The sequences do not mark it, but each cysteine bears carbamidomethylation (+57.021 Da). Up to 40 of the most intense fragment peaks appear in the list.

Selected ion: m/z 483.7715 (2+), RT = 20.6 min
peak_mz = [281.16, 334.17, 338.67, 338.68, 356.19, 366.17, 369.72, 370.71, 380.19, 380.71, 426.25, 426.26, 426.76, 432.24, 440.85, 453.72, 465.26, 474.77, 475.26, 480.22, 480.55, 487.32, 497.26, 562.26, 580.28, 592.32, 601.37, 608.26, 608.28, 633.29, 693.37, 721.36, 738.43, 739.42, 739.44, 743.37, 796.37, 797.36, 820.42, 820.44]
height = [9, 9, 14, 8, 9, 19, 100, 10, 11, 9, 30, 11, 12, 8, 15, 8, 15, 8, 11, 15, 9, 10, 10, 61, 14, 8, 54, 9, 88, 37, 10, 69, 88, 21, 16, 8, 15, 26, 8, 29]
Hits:
1) DIHNQIVK, confident, 99%
Modified residues: none
Chemical formula: C42H71N13O13
Intensity explained: 56%
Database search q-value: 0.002
Protein: Helicase ATP-binding domain-containing protein (NEF87_001046, A0ABY6HQD2)
Organism: Candidatus Lokiarchaeum
Neutral mass: 965.528 Da
Explained peaks:
| m/z | ion |
|---|---|
| 487.32 | y4+ |
| 601.37 | y5+ |
| 738.43 | y6+ |
| 369.72 | y6++ |
| 426.26 | y7++ |
| 366.17 | b3+ |
| 480.22 | b4+ |
| 608.28 | b5+ |
| 721.36 | b6+ |
| 820.44 | b7+ |
| 474.77 | precursor-H2O++ |
| 475.26 | precursor-NH3++ |
| 356.19 | internal-NQI |

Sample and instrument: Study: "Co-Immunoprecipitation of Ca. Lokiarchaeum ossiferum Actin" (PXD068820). The sample was sourced from Candidatus Lokiarchaeum ossiferum. The study asks which proteins interact with the archaeal actin homologue (Lokiactin) in the Asgard archaeon Candidatus Lokiarchaeum ossiferum, as part of work on actin-dependent protrusion dynamics and crawling motility. Formaldehyde-crosslinked enrichment cultures were lysed, and Lokiactin complexes were immunoprecipitated with an anti-Lokiactin antibody, with IgG beads as the negative control, in replicate pull-downs. Sample conditions: material: formaldehyde-crosslinked cell lysate; treatment: anti-Lokiactin antibody pull-down; extract: immunoprecipitation, on-bead digest. Protease for the digest: trypsin. Run on timsTOF HT.